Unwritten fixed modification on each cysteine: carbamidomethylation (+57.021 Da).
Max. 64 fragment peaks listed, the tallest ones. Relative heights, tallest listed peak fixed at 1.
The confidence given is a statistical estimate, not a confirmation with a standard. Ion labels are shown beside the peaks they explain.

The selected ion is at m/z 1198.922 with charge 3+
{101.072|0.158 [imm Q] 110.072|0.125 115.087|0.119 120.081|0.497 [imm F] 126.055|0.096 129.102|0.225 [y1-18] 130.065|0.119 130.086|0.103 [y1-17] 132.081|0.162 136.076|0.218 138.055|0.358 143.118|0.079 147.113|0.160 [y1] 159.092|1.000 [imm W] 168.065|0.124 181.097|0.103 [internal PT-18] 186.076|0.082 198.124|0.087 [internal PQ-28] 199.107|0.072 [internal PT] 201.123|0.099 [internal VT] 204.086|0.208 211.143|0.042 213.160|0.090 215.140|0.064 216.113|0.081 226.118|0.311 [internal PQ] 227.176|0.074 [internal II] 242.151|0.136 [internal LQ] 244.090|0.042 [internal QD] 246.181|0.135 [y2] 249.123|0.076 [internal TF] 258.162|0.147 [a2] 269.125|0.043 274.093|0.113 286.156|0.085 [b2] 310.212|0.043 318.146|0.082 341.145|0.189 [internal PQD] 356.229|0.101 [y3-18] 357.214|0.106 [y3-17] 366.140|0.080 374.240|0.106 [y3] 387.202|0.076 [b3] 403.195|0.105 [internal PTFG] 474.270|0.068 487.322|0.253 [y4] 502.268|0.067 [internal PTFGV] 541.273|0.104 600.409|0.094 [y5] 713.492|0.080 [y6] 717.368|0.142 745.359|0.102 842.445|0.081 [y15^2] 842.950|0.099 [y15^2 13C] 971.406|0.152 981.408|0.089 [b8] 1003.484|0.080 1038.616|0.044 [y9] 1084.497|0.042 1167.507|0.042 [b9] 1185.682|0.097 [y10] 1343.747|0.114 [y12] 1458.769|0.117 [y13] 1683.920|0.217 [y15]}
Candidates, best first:
- WVTFCSAEWPTFGVGWPQDGTFN[-17.0265]LDIILQVK [0.70]
Neutral mass: 3593.744 Da

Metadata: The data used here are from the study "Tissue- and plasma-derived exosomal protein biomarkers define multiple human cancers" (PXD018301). Organisms in this study: Homo sapiens and Mus musculus. Sample details: strain: Pan02 (pancreatic cancer cell line); material: exosomes from cell culture supernatant; extract: sequential ultracentrifugation, tryptic digest. Digestion enzyme: trypsin. MS2 fragmentation method: HCD.